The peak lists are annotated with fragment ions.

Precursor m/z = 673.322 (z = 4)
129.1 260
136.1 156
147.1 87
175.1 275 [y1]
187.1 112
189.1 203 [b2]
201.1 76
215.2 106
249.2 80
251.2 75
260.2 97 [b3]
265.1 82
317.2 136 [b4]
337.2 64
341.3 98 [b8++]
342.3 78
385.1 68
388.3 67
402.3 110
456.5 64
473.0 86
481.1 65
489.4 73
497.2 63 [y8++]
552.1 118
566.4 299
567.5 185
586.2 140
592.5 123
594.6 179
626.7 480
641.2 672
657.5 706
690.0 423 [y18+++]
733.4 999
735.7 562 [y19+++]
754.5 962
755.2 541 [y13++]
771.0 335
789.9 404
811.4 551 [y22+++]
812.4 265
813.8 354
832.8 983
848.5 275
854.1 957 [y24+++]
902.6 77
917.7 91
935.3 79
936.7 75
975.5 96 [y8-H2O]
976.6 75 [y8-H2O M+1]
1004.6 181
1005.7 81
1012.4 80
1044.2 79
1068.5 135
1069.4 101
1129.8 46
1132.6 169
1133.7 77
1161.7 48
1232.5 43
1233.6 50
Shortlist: {"MGAGLGHGMDRVGSEIERM(ox)GLVMDR": "50%", "MGAGLGHGMDRVGSEIERMGLVM(ox)DR": "40%", "MGAGLGHGM(ox)DRVGSEIERMGLVMDR": "5%"}
Too few site-determining ions to place the modification firmly.
Protein match: Heterogeneous nuclear ribonucleoprotein M (HNRNPM, P52272)
Protein positions: 419-443
Neutral mass: 2689.259 Da

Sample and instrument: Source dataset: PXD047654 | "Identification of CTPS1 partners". Species sampled: Homo sapiens. Enzymatic digestion was performed using trypsin. Instrument: Orbitrap Fusion, HCD. Fragment m/z values are accurate only to about 0.5.